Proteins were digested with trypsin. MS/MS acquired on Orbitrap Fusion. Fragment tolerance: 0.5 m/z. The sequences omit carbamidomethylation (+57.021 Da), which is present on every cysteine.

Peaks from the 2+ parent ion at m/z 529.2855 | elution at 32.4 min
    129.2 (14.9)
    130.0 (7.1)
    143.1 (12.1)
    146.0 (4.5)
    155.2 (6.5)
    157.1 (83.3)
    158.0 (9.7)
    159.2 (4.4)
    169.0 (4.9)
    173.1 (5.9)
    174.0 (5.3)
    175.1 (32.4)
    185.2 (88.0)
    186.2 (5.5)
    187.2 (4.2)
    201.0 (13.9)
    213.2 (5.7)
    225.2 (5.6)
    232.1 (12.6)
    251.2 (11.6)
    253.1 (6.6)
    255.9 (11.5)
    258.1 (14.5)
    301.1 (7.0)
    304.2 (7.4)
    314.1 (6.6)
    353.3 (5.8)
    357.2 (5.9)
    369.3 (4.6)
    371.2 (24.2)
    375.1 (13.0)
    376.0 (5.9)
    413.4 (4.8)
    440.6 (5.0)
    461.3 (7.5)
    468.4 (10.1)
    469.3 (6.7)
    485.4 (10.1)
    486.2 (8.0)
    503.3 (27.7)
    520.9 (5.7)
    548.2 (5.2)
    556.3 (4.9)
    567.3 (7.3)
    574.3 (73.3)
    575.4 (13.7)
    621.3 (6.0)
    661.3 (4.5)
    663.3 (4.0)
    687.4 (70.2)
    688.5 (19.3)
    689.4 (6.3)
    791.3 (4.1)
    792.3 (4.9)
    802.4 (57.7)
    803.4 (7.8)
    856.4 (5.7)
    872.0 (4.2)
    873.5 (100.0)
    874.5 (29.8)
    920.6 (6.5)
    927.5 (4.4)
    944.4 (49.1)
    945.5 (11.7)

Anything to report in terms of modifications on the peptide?
No modifications to list.

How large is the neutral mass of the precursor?
A neutral mass of 1056.556 Da follows from (m/z − 1.00728) × 2.

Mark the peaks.
175.1 = y1 | 304.2 = y2 | 375.1 = y3 | 503.3 = y4 | 574.3 = y5 | 687.4 = y6 | 802.4 = y7 | 873.5 = y8 | 944.4 = y9 | 185.2 = b2 | 371.2 = b4 | 357.2 = y3-18 | 486.2 = y4-17 | 556.3 = y5-18 | 856.4 = y8-17 | 927.5 = y9-17 | 353.3 = b4-18 | 157.1 = a2 | 575.4 = y5 M+1 | 688.5 = y6 M+1 | 803.4 = y7 M+1 | 874.5 = y8 M+1 | 945.5 = y9 M+1

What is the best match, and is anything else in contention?
* LAADLAQAER [99%]

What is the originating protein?
2-keto-4-pentenoate hydratase (MSMEG_5940, A0R4S8), residues 10 to 19.

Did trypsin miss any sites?
The peptide contains none.

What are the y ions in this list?
y1, y2, y3, y4, y5, y6, y7, y8 and y9.